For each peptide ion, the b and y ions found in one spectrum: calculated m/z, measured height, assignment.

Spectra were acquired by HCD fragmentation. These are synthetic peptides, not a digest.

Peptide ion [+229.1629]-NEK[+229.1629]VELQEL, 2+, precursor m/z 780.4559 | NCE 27
132.102 -> 1 <y1> / 344.213 -> 3 <b1> / 389.203 -> 4 <y3> / 465.295 -> 8 <b4²⁺> / 473.256 -> 7 <b2> / 502.287 -> 1 <y4> / 529.816 -> 29 <b5²⁺> / 586.358 -> 27 <b6²⁺> /
650.387 -> 72 <b7²⁺> / 714.909 -> 100 <b8²⁺> / 830.514 -> 3 <b3> / 929.582 -> 3 <b4> / 1058.625 -> 3 <b5> / 1087.656 -> 4 <y7> / 1171.709 -> 4 <b6> / 1216.699 -> 1 <y8> /
1299.767 -> 2 <b7>

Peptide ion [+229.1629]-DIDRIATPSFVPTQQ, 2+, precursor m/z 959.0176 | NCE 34
147.076 -> 16 <y1> / 275.135 -> 29 <y2> / 345.197 -> 16 <b1> / 376.183 -> 17 <y3> / 458.281 -> 3 <b2> / 473.235 -> 100 <y4> / 507.793 -> 5 <b7²⁺> / 556.319 -> 2 <b8²⁺> /
572.304 -> 8 <y5> / 573.308 -> 18 <b3> / 599.835 -> 30 <b9²⁺> / 672.867 -> 5 <y12²⁺> / 673.369 -> 70 <b10²⁺> / 722.904 -> 54 <b11²⁺> / 729.409 -> 7 <b4> / 771.430 -> 7 <b12²⁺> /
821.954 -> 8 <b13²⁺> / 842.493 -> 2 <b5> / 885.983 -> 7 <b14²⁺> / 903.457 -> 3 <y8> / 913.530 -> 5 <b6> / 1014.578 -> 7 <b7> / 1198.663 -> 5 <b9> / 1344.727 -> 6 <y12> /
1345.731 -> 20 <b10> / 1444.800 -> 25 <b11> / 1459.754 -> 1 <y13> / 1572.838 -> 2 <y14> / 1642.900 -> 1 <b13>

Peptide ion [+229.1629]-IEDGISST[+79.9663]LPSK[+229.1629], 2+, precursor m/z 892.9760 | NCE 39
343.254 -> 34 <b1> / 376.276 -> 43 <y1> / 463.308 -> 10 <y2> / 472.297 -> 20 <b2> / 560.361 -> 100 <y3> / 587.324 -> 72 <b3> / 644.345 -> 33 <b4> / 673.445 -> 29 <y4> /
757.429 -> 21 <b5> / 844.461 -> 42 <b6>

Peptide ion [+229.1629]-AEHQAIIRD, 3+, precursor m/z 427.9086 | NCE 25
134.045 -> 1 <y1> / 258.661 -> 3 <y4²⁺> / 284.158 -> 33 <b3²⁺> / 290.146 -> 11 <y2> / 301.207 -> 2 <b1> / 348.187 -> 100 <b4²⁺> / 358.208 -> 11 <y6²⁺> / 383.706 -> 49 <b5²⁺> /
403.230 -> 23 <y3> / 426.738 -> 6 <y7²⁺> / 430.250 -> 41 <b2> / 440.248 -> 8 <b6²⁺> / 516.314 -> 41 <y4> / 567.309 -> 74 <b3> / 587.351 -> 93 <y5> / 715.410 -> 23 <y6>

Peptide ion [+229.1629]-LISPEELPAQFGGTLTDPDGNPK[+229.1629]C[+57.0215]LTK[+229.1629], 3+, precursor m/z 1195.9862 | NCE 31
343.254 -> 7 <b1> / 376.276 -> 3 <y1> / 456.338 -> 9 <b2> / 477.323 -> 2 <y2> / 543.370 -> 13 <b3> / 590.407 -> 1 <y3> / 602.878 -> 13 <y6²⁺> / 659.899 -> 2 <y7²⁺> /
688.410 -> 42 <y8²⁺> / 750.438 -> 4 <y4> / 769.466 -> 4 <b5> / 794.450 -> 100 <y10²⁺> / 851.964 -> 5 <y11²⁺> / 898.508 -> 17 <b6> / 902.487 -> 5 <y12²⁺> / 959.029 -> 4 <y13²⁺> /
1009.553 -> 2 <y14²⁺> / 1011.592 -> 40 <b7> / 1038.064 -> 3 <y15²⁺> / 1066.575 -> 5 <y16²⁺> / 1108.645 -> 1 <b8> / 1140.109 -> 7 <y17²⁺> / 1179.682 -> 5 <b9> / 1204.138 -> 3 <y18²⁺> /
1204.749 -> 12 <y6> / 1288.183 -> 21 <y20²⁺> / 1307.741 -> 8 <b10> / 1318.792 -> 1 <y7> / 1344.725 -> 4 <y21²⁺> / 1375.813 -> 6 <y8> / 1409.246 -> 1 <y22²⁺> / 1418.760 -> 1 <b23²⁺> /
1454.809 -> 4 <b11> / 1511.831 -> 2 <b12> / 1522.294 -> 6 <y24²⁺> / 1555.318 -> 1 <b25²⁺> / 1565.810 -> 4 <y25²⁺> / 1568.852 -> 1 <b13> / 1587.893 -> 13 <y10> / 1622.352 -> 3 <y26²⁺> /
1702.920 -> 2 <y11> / 1803.968 -> 2 <y12> / 1999.059 -> 6 <b17>

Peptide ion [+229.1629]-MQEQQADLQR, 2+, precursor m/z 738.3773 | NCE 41
175.119 -> 70 <y1> / 303.178 -> 12 <y2> / 361.211 -> 44 <b1> / 416.262 -> 100 <y3> / 489.269 -> 40 <b2> / 531.289 -> 9 <y4> / 602.326 -> 8 <y5> / 618.312 -> 41 <b3> /
730.384 -> 9 <y6> / 746.370 -> 31 <b4> / 858.443 -> 13 <y7> / 874.429 -> 16 <b5> / 945.466 -> 6 <b6> / 987.485 -> 7 <y8> / 1060.493 -> 38 <b7> / 1115.544 -> 10 <y9> /
1173.577 -> 3 <b8>

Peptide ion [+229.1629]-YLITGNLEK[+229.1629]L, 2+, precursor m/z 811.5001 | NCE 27
393.234 -> 66 <b1> / 489.360 -> 39 <y2> / 506.318 -> 75 <b2> / 618.402 -> 22 <y3> / 619.402 -> 97 <b3> / 720.449 -> 39 <b4> / 731.486 -> 14 <y4> / 745.953 -> 100 <b9²⁺> /
777.471 -> 9 <b5> / 845.529 -> 10 <y5> / 891.514 -> 9 <b6> / 902.551 -> 40 <y6> / 1003.599 -> 82 <y7> / 1004.598 -> 39 <b7> / 1116.683 -> 38 <y8> / 1133.640 -> 25 <b8> /
1229.767 -> 39 <y9>

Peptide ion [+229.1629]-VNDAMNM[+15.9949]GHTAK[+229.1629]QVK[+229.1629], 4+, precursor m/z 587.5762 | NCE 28
516.352 -> 50 <y5²⁺> / 558.308 -> 25 <b3> / 566.876 -> 100 <y6²⁺> / 597.332 -> 25 <y12³⁺> / 629.346 -> 25 <b4> / 663.917 -> 50 <y8²⁺>